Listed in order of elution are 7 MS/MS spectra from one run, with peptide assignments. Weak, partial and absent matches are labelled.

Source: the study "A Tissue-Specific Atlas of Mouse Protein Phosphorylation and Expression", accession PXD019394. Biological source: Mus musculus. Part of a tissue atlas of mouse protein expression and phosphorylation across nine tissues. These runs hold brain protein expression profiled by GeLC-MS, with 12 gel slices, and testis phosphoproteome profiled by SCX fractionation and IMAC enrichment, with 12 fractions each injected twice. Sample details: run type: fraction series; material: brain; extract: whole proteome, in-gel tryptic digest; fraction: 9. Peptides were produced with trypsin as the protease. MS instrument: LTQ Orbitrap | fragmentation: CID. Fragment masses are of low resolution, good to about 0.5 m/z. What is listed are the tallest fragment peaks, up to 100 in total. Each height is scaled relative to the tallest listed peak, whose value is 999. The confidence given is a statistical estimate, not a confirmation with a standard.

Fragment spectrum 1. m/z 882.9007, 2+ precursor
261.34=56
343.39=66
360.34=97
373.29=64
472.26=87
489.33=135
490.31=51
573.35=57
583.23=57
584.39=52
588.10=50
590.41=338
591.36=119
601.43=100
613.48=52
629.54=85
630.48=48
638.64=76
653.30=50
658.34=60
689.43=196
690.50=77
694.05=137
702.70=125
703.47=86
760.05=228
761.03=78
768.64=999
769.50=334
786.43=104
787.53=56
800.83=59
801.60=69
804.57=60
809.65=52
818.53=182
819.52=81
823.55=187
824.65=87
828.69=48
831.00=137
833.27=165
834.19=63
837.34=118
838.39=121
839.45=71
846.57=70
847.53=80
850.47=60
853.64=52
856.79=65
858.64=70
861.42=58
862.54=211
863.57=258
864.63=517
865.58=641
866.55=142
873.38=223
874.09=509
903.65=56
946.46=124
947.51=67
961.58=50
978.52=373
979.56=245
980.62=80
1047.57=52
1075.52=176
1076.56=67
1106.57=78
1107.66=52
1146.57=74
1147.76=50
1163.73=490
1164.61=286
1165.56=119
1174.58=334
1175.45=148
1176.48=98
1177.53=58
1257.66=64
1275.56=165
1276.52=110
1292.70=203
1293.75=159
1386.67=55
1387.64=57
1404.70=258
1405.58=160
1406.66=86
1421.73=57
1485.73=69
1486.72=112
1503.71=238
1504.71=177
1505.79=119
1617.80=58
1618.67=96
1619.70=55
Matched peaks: {"261.34": "y2+ +NK", "360.34": "y3+ +V", "489.33": "y4+ +E", "590.41": "y5+ +T", "689.43": "y6+ +V", "818.53": "y7+ +E", "978.52": "y8+ +C[Carbamidomethyl]", "1106.57": "y9+ +K", "1163.73": "y10+ +G", "1292.70": "y11+ +E", "1421.73": "y12+ +E", "768.64": "y13++ +N", "472.26": "b4+", "601.43": "b5+ +E", "658.34": "b6+ +G", "786.43": "b7+ +K", "946.46": "b8+ +C[Carbamidomethyl]", "1075.52": "b9+ +E", "1174.58": "b10+ +V", "1275.56": "b11+ +T", "1404.70": "b12+ +E", "1503.71": "b13+ +V", "1617.80": "b14+ +N", "961.58": "y8-NH3+", "583.23": "b5-H2O+", "1257.66": "b11-H2O+", "1386.67": "b12-H2O+", "1387.64": "b12-NH3+", "1485.73": "b13-H2O+", "1486.72": "b13-NH3+", "1047.57": "a9+", "873.38": "precursor-H2O++", "490.31": "y4+ M+1", "591.36": "y5+ M+1", "690.50": "y6+ M+1", "787.53": "b7+ M+1", "819.52": "y7+ M+1", "947.51": "b8+ M+1", "979.56": "y8+ M+1", "1076.56": "b9+ M+1", "1107.66": "y9+ M+1", "1164.61": "y10+ M+1", "1175.45": "b10+ M+1", "1276.52": "b11+ M+1", "1293.75": "y11+ M+1", "1405.58": "b12+ M+1", "1504.71": "b13+ M+1"}
What it could be:
* VENEEGKC[Carbamidomethyl]EVTEVNK at M+1 (55%)
* VEN[Deamidated]EEGKC[Carbamidomethyl]EVTEVNK (10%)
* VENEEGKC[Carbamidomethyl]EVTEVN[Deamidated]K (10%)
* other (25%)

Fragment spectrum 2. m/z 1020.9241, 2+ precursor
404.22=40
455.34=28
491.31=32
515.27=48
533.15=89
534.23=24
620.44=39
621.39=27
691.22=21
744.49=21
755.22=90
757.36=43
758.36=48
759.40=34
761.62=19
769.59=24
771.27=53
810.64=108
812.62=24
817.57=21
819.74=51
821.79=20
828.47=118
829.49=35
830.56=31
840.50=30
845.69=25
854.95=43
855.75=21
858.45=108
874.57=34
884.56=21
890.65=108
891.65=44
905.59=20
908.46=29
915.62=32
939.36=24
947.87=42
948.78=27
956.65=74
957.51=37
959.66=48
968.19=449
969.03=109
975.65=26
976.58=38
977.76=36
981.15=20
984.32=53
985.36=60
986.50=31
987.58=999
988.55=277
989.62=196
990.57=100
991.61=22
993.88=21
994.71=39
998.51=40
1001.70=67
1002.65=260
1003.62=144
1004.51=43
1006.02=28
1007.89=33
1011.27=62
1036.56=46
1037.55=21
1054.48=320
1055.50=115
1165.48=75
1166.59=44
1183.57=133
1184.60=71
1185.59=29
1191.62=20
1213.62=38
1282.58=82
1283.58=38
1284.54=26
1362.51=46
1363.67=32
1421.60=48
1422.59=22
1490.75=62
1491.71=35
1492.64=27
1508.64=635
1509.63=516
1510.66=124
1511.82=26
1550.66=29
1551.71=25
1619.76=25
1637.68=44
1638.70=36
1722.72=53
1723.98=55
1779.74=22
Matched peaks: {"491.31": "y5+", "620.44": "y6+ +E", "757.36": "y7+ +H", "828.47": "y8+ +A", "1054.48": "y10+ +PE", "1183.57": "y11+ +E", "1282.58": "y12+ +V", "1508.64": "y14+ +PE", "755.22": "y14++", "1637.68": "y15+ +E", "854.95": "y16++ +A", "404.22": "b4+", "533.15": "b5+ +E", "759.40": "b7+ +PE", "858.45": "b8+ +V", "987.58": "b9+ +E", "1213.62": "b11+ +PE", "1421.60": "b13+ +AH", "1550.66": "b14+ +E", "1722.72": "b16+ +GD", "939.36": "y9-H2O+", "1036.56": "y10-H2O+", "1165.48": "y11-H2O+", "1490.75": "y14-H2O+", "1619.76": "y15-H2O+", "810.64": "y15-H2O++", "515.27": "b5-H2O+", "840.50": "b8-H2O+", "890.65": "y17++ or b17++", "534.23": "b5+ M+1", "829.49": "y8+ M+1", "988.55": "b9+ M+1", "1055.50": "y10+ M+1", "1184.60": "y11+ M+1", "1283.58": "y12+ M+1", "1422.59": "b13+ M+1", "1509.63": "y14+ M+1", "1551.71": "b14+ M+1", "1638.70": "y15+ M+1"}
What it could be:
* SC[Propionamide]AAEPEVEPEAHEGDGDK (75%)
* other (25%)

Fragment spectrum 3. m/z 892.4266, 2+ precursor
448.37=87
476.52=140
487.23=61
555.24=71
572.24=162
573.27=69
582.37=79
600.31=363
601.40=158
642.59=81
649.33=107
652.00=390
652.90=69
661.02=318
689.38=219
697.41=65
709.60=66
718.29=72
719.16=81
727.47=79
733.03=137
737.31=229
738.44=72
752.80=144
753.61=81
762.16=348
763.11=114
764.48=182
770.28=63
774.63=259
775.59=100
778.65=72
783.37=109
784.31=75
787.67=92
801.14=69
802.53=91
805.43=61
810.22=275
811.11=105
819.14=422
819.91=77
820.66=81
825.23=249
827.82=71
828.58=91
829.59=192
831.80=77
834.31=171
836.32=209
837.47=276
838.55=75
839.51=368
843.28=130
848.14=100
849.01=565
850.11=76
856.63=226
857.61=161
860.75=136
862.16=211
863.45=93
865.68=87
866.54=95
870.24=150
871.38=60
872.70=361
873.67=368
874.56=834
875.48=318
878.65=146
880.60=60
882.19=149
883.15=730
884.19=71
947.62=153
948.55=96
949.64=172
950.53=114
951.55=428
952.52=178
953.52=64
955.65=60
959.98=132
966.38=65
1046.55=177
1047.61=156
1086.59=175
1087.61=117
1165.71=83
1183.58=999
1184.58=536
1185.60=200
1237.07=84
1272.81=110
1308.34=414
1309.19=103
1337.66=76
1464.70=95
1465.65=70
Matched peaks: {"448.37": "y4+", "737.31": "y6+ +C[Carbamidomethyl]E", "836.32": "y7+ +V", "949.64": "y8+ +L", "1086.59": "y9+ +H", "1183.58": "y10+ +P", "661.02": "y11++ +H", "718.29": "y12++ +D", "762.16": "y13++ +S", "600.31": "b5+", "697.41": "b6+ +P", "834.31": "b7+ +H", "947.62": "b8+ +L", "1046.55": "b9+ +V", "1464.70": "b12+ +C[Carbamidomethyl]EE", "582.37": "b5-H2O+", "572.24": "a5+", "883.15": "precursor-H2O++", "601.40": "b5+ M+1", "738.44": "y6+ M+1", "948.55": "b8+ M+1", "950.53": "y8+ M+1", "1087.61": "y9+ M+1", "1184.58": "y10+ M+1", "1465.65": "b12+ M+1"}
What it could be:
* FLSDHPHLVC[Carbamidomethyl]EETAK at M+1 (99%)

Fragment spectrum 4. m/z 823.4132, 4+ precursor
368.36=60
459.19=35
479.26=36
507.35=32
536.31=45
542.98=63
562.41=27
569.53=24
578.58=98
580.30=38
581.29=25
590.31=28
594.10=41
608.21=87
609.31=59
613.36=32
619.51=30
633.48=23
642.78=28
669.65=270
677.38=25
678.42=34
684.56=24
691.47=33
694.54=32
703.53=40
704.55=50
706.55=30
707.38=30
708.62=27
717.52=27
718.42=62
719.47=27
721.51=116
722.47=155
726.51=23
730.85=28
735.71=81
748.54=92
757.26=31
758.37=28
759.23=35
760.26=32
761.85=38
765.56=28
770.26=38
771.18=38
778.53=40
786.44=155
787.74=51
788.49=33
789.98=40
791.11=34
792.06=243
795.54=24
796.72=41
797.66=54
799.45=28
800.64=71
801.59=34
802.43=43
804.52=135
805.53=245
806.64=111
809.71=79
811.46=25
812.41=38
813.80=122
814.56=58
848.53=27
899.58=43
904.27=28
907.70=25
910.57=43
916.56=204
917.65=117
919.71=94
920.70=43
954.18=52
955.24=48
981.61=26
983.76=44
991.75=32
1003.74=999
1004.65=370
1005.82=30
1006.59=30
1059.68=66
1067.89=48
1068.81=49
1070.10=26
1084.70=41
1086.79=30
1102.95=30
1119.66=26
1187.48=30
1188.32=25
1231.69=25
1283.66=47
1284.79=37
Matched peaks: {"919.71": "y18++", "669.65": "y20+++ +PA", "735.71": "y22+++ +AQ", "792.06": "y24+++ +PA", "479.26": "b6+", "580.30": "b7+ +T", "677.38": "b8+ +P", "748.54": "b9+ +A", "916.56": "b11+ +PA", "1084.70": "b13+ +PA", "578.58": "b14++ +A", "1003.74": "b23++ or y20++", "917.65": "b11+ M+1"}
What it could be:
* APAPAATPAPAPAAQPAPAEEGAGPGAC[Carbamidomethyl]SLHLSER at M+2 (90%)
* APAPAATPAPAPAAQ[Deamidated]PAPAEEGAGPGAC[Carbamidomethyl]SLHLSER at M+1 (10%)
The extra dalton could be deamidation or an isotope peak.

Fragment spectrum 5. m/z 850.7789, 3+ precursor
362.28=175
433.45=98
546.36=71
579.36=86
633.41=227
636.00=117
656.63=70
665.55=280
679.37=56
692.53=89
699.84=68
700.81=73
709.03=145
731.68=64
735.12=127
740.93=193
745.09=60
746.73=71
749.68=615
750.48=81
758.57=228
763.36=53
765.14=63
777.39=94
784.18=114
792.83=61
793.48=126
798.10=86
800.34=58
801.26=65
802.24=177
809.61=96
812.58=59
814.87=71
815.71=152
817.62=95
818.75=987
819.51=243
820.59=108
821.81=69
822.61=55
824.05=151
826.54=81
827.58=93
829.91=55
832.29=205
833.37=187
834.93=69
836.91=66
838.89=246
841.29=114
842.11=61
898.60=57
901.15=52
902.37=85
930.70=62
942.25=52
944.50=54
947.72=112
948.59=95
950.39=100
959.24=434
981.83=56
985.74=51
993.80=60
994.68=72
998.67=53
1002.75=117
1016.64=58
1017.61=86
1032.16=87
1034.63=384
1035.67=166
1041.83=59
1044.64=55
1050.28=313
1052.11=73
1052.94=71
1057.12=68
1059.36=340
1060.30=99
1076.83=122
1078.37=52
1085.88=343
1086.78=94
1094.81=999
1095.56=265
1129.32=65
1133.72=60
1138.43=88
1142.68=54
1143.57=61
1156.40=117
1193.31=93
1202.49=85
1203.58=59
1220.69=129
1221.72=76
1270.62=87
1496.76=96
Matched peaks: {"362.28": "y3+ +SQK", "433.45": "y4+ +A", "546.36": "y5+ +L", "633.41": "y6+ +S", "947.72": "y9+ +SNL", "1034.63": "y10+ +S", "1133.72": "y11+ +V", "1220.69": "y12+ +S", "1076.83": "y22++", "665.55": "b13++", "709.03": "b14++ +S", "758.57": "b15++ +V", "802.24": "b16++ +S", "902.37": "b18++ +SN", "959.24": "b19++ +L", "1002.75": "b20++ +S", "1059.36": "b21++ +L", "1094.81": "b22++ +A", "1138.43": "b23++ +S", "1202.49": "b24++ +Q", "1016.64": "y10-H2O+", "1017.61": "y10-NH3+", "749.68": "b15-H2O++", "1050.28": "b21-H2O++", "1085.88": "b22-H2O++", "1193.31": "b24-H2O++", "827.58": "a8+", "1035.67": "y10+ M+1", "1221.72": "y12+ M+1"}
What it could be:
* RLQLGSSLDSSNASVSSNLSLASQK at M+1 (95%)

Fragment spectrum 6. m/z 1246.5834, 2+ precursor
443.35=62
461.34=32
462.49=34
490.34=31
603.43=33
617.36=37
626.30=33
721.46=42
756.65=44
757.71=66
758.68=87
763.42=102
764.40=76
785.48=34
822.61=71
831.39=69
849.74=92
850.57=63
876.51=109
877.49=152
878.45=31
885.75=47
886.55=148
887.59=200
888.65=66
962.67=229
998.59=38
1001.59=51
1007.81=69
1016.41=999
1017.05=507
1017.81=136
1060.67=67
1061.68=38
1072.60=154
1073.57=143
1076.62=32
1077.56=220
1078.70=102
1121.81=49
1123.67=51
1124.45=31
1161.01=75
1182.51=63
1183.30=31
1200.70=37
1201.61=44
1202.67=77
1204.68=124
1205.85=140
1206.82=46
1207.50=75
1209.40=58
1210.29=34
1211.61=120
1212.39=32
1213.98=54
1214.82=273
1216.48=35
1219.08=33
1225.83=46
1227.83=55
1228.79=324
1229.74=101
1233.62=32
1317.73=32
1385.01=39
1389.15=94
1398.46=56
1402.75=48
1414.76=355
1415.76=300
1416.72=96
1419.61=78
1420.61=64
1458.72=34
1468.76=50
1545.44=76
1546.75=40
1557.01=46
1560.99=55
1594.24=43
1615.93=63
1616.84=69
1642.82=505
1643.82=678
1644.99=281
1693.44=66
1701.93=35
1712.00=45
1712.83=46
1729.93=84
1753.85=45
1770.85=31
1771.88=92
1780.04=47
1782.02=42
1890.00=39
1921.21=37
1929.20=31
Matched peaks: none made
What it could be: unidentified

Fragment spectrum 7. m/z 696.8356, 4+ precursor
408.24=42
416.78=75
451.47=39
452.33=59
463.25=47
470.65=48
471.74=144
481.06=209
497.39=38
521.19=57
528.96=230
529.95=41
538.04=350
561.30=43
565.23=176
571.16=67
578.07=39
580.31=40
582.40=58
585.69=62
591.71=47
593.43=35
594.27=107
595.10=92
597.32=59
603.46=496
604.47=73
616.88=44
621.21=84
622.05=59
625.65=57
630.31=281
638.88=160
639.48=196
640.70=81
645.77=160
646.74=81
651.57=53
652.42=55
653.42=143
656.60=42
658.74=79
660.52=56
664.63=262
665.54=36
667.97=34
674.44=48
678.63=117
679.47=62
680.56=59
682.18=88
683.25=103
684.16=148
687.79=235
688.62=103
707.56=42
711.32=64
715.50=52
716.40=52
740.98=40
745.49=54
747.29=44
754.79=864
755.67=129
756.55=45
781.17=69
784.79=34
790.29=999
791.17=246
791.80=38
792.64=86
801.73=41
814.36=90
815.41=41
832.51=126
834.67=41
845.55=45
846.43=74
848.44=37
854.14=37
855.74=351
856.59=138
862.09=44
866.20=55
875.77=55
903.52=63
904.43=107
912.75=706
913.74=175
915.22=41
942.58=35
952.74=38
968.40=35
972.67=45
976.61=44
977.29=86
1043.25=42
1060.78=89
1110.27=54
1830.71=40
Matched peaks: {"452.33": "y4+", "664.63": "y6+ +VL", "754.79": "y13++", "790.29": "y14++ +A", "855.74": "y15++ +M", "912.75": "y16++ +N", "977.29": "y17++ +Q", "832.51": "b7+", "481.06": "b8++ +Q", "538.04": "b9++ +N", "603.46": "b10++ +M", "638.88": "b11++ +A", "682.18": "b12++ +S", "875.77": "b15++ +EEK", "715.50": "b6-H2O+", "814.36": "b7-H2O+", "942.58": "b8-H2O+", "565.23": "y5+ or y15-H2O+++", "665.54": "y6+ M+1", "815.41": "b7-H2O+ M+1"}
What it could be:
* EHHLSEVQNMASEEKLEQ[Deamidated]VLSSMK (65%)
* EHHLSEVQN[Deamidated]MASEEKLEQVLSSMK (5%)
* other (30%)
The peaks do not settle the modification site.